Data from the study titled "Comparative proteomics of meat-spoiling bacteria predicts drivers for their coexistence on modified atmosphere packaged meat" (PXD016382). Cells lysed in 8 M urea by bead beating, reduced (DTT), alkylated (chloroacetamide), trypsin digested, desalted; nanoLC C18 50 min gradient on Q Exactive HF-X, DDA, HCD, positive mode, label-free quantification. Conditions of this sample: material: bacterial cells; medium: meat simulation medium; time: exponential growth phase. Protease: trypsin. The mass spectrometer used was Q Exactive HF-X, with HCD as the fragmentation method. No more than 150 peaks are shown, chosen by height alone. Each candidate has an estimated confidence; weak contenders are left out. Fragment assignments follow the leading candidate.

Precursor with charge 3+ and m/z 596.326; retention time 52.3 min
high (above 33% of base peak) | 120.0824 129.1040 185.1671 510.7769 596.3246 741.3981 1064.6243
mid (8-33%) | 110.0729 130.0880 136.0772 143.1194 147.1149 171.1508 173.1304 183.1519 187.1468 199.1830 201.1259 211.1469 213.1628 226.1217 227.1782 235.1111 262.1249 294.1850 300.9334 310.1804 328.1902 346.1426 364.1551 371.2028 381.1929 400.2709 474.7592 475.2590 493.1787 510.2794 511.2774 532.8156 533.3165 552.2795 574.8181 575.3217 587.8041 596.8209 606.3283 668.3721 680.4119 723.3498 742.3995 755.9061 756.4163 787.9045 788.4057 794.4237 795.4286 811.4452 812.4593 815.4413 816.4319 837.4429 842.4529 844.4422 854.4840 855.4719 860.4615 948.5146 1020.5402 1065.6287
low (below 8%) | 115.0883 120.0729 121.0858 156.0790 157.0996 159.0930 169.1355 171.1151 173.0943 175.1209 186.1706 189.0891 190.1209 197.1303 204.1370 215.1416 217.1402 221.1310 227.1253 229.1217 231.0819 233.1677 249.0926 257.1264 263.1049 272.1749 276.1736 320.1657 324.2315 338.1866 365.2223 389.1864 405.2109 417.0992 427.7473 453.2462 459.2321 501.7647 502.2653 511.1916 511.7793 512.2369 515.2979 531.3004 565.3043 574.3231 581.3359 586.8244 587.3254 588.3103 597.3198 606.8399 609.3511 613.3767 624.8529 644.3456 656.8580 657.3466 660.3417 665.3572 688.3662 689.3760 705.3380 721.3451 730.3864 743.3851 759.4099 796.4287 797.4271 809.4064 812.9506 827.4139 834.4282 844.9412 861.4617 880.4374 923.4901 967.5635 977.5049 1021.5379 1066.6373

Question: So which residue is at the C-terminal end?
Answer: Arginine, written R.

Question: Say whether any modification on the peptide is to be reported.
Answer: Yes, the following: oxidation on M6.

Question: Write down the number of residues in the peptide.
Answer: A total of 15 residues.

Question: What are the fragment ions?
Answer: 175.1209 [y1], 272.1749 [y2], 400.2709 [y3], 515.2979 [y4], 644.3456 [y5], 741.3981 [y6], 371.2028 [y6++], 854.4840 [y7], 427.7473 [y7++], 967.5635 [y8], 1064.6243 [y9], 532.8156 [y9++], 606.3283 [y10++], 656.8580 [y11++], 730.3864 [y12++], 787.9045 [y13++], 844.4422 [y14++], 213.1628 [b2], 328.1902 [b3], 723.3498 [b6], 755.9061 [y13-CH4SO++], 310.1804 [b3-H2O], 705.3380 [b6-H2O], 185.1671 [a2], 596.3246 [precursor+++], 324.2315 [PLL internal], 346.1426 [DFT-H2O internal], 364.1551 [DFT internal], 459.2321 [TM(ox)PL internal], 511.1916 [DFTM(ox) internal], 665.3572 [PLLPED internal], 120.0824 [immonium F], 121.0858 [immonium F isotope], 186.1706 [a2 isotope], 533.3165 [y9++ isotope], 742.3995 [y6 isotope], 788.4057 [y13++ isotope], 844.9412 [y14++ isotope], 1065.6287 [y9 isotope], 1066.6373 [y9 2nd isotope]

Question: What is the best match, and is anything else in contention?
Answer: {"VLDFTM(ox)PLLPEDKPR": 0.99}
Likely interfering peptide: VTFKPDATIFSATVYK (3+, m/z 596.66): 147.1149 [y1], 201.1259 [b2], 581.3359 [y5], 668.3721 [y6], 759.4099 [b7], 815.4413 [y7], 860.4615 [b8]